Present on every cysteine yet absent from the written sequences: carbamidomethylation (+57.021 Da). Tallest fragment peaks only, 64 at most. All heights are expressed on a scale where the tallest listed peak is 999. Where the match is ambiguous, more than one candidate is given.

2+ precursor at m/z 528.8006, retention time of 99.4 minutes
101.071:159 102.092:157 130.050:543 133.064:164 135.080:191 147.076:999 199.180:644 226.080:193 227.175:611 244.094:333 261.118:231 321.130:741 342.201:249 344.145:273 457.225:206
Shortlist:
- LLVEDLLNQ (strong)
Modifications: none | Error: +0.4 ppm | Explained intensity: 71% | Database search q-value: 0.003 | Precursor neutral mass: 1055.587 Da
Ions assigned: 101.07 -> Imm-Q | 130.05 -> y1-NH3 | 147.08 -> y1 | 199.18 -> a2 | 227.18 -> b2 | 244.09 -> y2-NH3 | 261.12 -> y2 | 342.20 -> internal LVE | 344.15 -> internal VED

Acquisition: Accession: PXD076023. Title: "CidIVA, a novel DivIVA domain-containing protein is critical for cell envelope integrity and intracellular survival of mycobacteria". The sample: organism: Mycobacterium smegmatis; material: cell lysate immunoprecipitate; treatment: anti-FLAG pull-down; time: 12 h growth. The sample was digested using trypsin. Tandem mass spectra were obtained on orbitrap by means of HCD fragmentation.